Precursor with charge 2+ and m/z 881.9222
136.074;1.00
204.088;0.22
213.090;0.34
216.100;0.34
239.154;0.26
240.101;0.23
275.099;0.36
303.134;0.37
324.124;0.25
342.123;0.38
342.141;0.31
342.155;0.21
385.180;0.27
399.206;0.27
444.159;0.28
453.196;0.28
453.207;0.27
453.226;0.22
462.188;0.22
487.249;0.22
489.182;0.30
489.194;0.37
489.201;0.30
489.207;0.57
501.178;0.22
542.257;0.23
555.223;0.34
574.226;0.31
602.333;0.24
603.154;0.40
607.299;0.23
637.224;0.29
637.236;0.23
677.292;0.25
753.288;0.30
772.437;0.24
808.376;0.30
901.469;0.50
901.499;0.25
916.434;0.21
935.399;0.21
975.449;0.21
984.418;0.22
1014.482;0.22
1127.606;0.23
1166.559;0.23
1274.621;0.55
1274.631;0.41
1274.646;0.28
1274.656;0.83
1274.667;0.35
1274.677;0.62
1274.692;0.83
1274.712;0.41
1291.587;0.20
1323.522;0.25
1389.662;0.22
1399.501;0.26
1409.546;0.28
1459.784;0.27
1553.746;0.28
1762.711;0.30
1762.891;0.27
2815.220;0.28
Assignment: FPEDPEFEAVVRQAE - probable, 90%
Modifications: none | Calculated monoisotopic mass: 1761.8210 Da | Protein: Phosphatidylinositol 4-kinase type 2-alpha (PI4K2A, Q9BTU6) | Location: 104-118 | Organism: Homo sapiens | Order taken from the database: F1-E3, P5-F7, A9-V10, V11-A14
Peak labels:
901.469 → y8
1274.631 → y11
808.376 → b14^2
489.201 → b4
602.333 → y5
772.437 → y7
1389.662 → y12

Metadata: Organism(s): Homo sapiens. Sample details: run type: fraction series; strain: IHW09075; material: HLA-homozygous B lymphoblastoid cells; medium: RPMI with 15% fetal bovine serum and sodium pyruvate; extract: HLA-DQ-bound peptides (SPVL3 antibody affinity eluate); fraction: RP-HPLC fraction 23. Undigested sample; no protease applied. Data acquired on TripleTOF 5600.